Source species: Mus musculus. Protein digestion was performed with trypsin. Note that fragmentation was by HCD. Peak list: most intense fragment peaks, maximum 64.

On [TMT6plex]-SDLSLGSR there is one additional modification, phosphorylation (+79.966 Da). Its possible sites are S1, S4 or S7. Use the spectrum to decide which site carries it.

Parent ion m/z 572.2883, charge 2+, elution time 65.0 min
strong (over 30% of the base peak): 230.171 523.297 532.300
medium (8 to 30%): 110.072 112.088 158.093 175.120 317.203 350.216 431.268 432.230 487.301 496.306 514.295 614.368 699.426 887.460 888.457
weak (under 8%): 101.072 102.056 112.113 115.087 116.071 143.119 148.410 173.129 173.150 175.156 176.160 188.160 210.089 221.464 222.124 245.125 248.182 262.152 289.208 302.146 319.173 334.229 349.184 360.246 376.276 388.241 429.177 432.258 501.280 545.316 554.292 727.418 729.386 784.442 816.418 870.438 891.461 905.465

b1 at 317.203, b2 at 432.230 and b3 at 545.316 can be explained by S4 but not by S1. S4 accounts for y2 at 262.152, y3 at 319.173 and y4 at 432.258, which S7 cannot do. [TMT6plex]-SDLS[Phospho]LGSR, modified at S4.

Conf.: confident, 99%
Assignments: imm R-NH3 = 112.088 | y1-NH3 = 158.093 | y1 = 175.120 | intact tag = 230.171 | y2-NH3 = 245.125 | y2 = 262.152 | a1 = 289.208 | y3-NH3 = 302.146 | b1 = 317.203 | y3 = 319.173 | b2 = 432.230 | y4 = 432.258 | y5-H3PO4 = 501.280 | precursor-H3PO4^2 = 523.297 | b3 = 545.316 | y6-H3PO4 = 614.368 | b5-H3PO4 = 727.418 | y7-H3PO4 = 729.386 | b6-H3PO4 = 784.442